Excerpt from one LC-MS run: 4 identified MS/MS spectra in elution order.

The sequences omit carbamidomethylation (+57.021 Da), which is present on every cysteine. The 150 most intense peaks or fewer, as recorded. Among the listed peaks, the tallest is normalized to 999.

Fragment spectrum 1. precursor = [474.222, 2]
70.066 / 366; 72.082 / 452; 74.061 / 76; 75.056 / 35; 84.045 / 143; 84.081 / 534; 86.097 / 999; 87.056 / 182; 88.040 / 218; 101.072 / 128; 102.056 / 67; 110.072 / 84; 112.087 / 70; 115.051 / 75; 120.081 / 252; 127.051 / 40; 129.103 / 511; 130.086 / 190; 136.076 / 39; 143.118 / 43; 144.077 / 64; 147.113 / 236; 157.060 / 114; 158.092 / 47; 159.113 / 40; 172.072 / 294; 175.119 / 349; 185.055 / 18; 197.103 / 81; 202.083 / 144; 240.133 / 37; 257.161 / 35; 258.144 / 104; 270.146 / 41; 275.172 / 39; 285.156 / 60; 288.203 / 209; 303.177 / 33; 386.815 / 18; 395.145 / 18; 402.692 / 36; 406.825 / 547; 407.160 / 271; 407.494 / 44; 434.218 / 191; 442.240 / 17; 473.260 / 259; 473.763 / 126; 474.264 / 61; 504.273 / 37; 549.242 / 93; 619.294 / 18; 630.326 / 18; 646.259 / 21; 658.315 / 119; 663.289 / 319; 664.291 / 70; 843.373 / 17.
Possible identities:
  NGINDMAGR [99%]
Modifications: none | Elemental formula: C36H62N14O14S | Theoretical neutral mass: 946.4291 Da | Matched intensity: 35% | Cleavages seen: 6 of 8 | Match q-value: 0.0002 | Order not shown by the fragments: N1-G2, A7-G8
Identified fragments:
mz,ion
86.097,imm. L/I
175.119,y1
663.289,y6
172.072,b2
88.040,imm. D
434.218,y4
87.056,a1
549.242,y5
112.087,imm. R-17
664.291,y6 13C
144.077,a2
285.156,b3
158.092,y1-17
257.161,a3
303.177,y3
646.259,y6-17

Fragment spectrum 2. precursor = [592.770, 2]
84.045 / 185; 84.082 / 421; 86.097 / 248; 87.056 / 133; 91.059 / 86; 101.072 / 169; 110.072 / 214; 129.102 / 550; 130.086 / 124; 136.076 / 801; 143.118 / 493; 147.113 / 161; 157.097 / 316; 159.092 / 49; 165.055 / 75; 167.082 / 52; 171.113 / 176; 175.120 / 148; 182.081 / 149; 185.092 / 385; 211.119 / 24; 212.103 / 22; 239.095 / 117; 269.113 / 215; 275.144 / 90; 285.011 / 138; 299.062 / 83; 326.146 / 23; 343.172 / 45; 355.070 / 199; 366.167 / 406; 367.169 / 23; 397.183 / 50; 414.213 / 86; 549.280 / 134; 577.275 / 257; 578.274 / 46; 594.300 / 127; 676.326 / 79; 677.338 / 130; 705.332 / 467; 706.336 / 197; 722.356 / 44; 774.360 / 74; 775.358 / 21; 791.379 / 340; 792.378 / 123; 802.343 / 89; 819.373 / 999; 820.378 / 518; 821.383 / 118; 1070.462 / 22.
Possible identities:
  ARDAYQNPSY [99%]
Modifications: none | Elemental formula: C51H73N15O18 | Theoretical neutral mass: 1183.5258 Da | Matched intensity: 56% | Cleavages seen: 7 of 9 | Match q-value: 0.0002 | Order not shown by the fragments: A1-D3
Identified fragments:
mz,ion
819.373,b7
136.076,imm. Y
820.378,b7 13C
705.332,b6
366.167,y3
791.379,a7
577.275,b5
269.113,y2
706.336,b6 13C
84.045,imm. Q-17
101.072,imm. Q
182.081,y1
549.280,a5
87.056,imm. N
677.338,a6
792.378,a7 13C
821.383,b7 13C2
802.343,b7-17
414.213,b4
397.183,b4-17
578.274,b5 13C
343.172,b3
211.119,b2-17
326.146,b3-17
367.169,y3 13C

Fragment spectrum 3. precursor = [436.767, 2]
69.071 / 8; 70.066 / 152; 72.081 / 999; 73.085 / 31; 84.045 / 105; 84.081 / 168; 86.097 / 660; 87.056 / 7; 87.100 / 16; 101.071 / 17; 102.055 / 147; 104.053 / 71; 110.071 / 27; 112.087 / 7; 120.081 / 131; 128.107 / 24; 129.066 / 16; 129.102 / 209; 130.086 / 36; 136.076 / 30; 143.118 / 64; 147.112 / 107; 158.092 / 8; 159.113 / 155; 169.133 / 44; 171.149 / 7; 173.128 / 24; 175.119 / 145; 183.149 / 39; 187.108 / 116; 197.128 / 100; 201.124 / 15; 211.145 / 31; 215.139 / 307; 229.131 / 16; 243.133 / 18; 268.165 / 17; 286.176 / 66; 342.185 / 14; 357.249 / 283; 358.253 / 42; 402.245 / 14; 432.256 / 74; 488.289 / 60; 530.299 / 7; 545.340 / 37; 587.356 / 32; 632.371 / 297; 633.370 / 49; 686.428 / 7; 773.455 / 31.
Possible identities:
  VSVVMPLK [99%]
Modifications: none | Elemental formula: C40H73N9O10S | Theoretical neutral mass: 871.5201 Da | Matched intensity: 66% | Cleavages seen: 6 of 7 | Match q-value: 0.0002 | Order not shown by the fragments: P6-L7
Identified fragments:
mz,ion
72.081,imm. V
86.097,imm. L/I
357.249,y3
129.102,y1-18
84.081,imm. K-17
159.113,a2
70.066,imm. P
187.108,b2
147.112,y1
104.053,imm. M
286.176,b3
488.289,y4
358.253,y3 13C
183.149,internal PL-28
130.086,y1-17
587.356,y5
773.455,y7
73.085,imm. V 13C
211.145,internal PL
268.165,b3-18
87.100,imm. L/I 13C
342.185,internal MPL
686.428,y6

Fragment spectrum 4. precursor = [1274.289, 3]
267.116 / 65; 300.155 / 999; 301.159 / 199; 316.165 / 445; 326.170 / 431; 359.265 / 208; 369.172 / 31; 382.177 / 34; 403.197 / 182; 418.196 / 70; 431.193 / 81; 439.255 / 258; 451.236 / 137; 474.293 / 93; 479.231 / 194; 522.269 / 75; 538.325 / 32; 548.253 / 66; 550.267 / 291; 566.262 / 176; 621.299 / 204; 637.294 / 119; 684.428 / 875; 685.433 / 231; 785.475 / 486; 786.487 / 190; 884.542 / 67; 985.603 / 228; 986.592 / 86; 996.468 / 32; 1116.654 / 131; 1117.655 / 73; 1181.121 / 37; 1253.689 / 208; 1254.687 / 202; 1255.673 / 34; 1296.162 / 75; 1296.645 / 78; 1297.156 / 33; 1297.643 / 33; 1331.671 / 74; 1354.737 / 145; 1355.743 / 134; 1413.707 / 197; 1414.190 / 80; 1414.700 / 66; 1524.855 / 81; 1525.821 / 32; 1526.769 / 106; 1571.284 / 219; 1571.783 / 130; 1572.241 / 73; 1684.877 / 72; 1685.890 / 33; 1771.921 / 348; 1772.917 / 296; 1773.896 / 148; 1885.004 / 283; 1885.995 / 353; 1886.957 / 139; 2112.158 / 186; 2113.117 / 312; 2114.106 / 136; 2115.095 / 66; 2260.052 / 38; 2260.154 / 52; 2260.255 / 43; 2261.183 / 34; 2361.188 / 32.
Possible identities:
  GIEMYSPAFYAACTFGGILSCGLTHMTVTPLDLVK [99%]
Modifications: only the fixed ones | Elemental formula: C172H266N40O50S4 | Theoretical neutral mass: 3819.8384 Da | Matched intensity: 73% | Cleavages seen: 19 of 34 | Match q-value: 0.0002 | Order not shown by the fragments: G1-E3, Y5-F9, A12-F15, G16-I18, G22-L23, P30-L31, L33-K35
Identified fragments:
mz,ion
300.155,b3
684.428,y6
785.475,y7
316.165,internal PAF
326.170,internal PLD
1885.995,y17 13C
1771.921,y16
1772.917,y16 13C
550.267,internal PAFYA
1885.004,y17
439.255,internal PLDL
685.433,y6 13C
985.603,y9
1253.689,y11
359.265,y3
621.299,internal PAFYAA
1254.687,y11 13C
301.159,b3 13C
479.231,internal PAFY
2112.158,y20
403.197,internal SPAF
1354.737,y12
1355.743,y12 13C
1116.654,y10
474.293,y4
1524.855,y14
431.193,b4
1296.162,y24^2+
1331.671,y25^2+
1117.655,y10 13C
1684.877,y15
884.542,y8
382.177,internal AFY
1685.890,y15 13C
996.468,b9
538.325,internal PLDLV

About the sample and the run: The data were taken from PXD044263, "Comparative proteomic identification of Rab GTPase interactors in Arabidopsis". The sample is from Arabidopsis thaliana. The study sought candidate interactors of post-Golgi Rab GTPases in Arabidopsis roots. GFP-tagged RAB-A5c, RAB-A2a and RAB-G3f were pulled down with anti-GFP beads from crosslinked microsomes, with untagged wild-type Col-0 plants as control, about three replicates per line. Interactor lists were ranked by comparing the proteomes. Conditions of this sample: strain: Col-0; material: roots; treatment: naphthyl acetic acid; dose: 5 µM; time: 3 days after treatment (17 days growth); medium: 0.3x Murashige and Skoog, 1% sucrose, liquid; extract: anti-GFP co-immunoprecipitation of crosslinked microsomes. Protease used: trypsin. MS used: Q Exactive.